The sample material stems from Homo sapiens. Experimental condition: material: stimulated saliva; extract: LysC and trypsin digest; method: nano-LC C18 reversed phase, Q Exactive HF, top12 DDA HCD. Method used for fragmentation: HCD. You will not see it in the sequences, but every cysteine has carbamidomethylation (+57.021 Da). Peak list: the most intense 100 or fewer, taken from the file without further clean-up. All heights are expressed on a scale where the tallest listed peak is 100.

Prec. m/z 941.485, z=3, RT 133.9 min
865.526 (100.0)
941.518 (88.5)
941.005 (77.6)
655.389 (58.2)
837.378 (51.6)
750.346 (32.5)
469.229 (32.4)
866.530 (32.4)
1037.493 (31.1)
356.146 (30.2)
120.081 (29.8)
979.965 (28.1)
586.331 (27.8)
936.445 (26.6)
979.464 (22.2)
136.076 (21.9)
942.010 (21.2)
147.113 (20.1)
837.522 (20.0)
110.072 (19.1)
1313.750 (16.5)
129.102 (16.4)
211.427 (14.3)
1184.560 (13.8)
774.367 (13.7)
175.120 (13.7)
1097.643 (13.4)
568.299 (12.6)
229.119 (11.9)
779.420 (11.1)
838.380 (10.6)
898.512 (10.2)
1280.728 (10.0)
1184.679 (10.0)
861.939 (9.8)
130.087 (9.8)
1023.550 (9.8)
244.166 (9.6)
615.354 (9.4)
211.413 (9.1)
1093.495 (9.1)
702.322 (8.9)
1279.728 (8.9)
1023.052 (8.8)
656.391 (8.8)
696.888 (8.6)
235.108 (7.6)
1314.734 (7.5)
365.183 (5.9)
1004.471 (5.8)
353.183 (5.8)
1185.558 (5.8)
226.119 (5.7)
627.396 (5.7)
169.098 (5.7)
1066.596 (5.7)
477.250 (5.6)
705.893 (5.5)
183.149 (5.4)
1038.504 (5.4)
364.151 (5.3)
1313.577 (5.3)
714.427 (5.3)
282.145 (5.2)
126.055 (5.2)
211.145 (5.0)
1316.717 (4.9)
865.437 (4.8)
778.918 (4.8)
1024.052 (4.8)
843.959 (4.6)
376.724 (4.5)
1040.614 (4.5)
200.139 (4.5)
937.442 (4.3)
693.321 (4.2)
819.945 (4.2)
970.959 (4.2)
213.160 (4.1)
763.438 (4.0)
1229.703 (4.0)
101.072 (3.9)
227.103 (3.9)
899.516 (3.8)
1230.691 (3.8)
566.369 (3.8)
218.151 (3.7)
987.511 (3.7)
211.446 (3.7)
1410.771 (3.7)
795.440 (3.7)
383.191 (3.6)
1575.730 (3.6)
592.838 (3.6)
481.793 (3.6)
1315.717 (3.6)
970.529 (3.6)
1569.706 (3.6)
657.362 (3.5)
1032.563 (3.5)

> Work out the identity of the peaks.
147.113,y1
218.151,y2
477.250,y4
693.321,y6
750.346,y7
837.378,y8
936.445,y9
1037.493,y10
1184.560,y11
1575.730,y14
979.464,y18^2
655.389,b6
376.724,b7^2
865.526,b8
481.793,b9^2
1410.771,b13
705.893,b13^2
819.945,b15^2
129.102,y1-18
130.087,y1-17
200.139,y2-18
970.959,y18-17^2
1229.703,b12-18
1230.691,b12-17
615.354,b12-18^2
696.888,b13-18^2
627.396,a6
183.149,int(PL-28)
211.145,int(PL)
213.160,int(LV)
229.119,int(VE)
282.145,int(PPS)
383.191,int(PPST)
101.072,Q immonium
120.081,F immonium
136.076,Y immonium
656.391,b6 M+1
838.380,y8 M+1
866.530,b8 M+1
937.442,y9 M+1
979.965,y18^2 M+1
1038.504,y10 M+1
1185.558,y11 M+1

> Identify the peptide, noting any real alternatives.
SRAQLVPLPPSTYVEFTVSGTDCVAK
Confidence in the match: 99%
Other contenders: -

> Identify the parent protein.
Alpha-2-HS-glycoprotein (AHSG, P02765), residues 186 to 211.

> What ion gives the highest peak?
m/z 865.526 = b8; the first 8 residues (SRAQLVPL), charge 1+.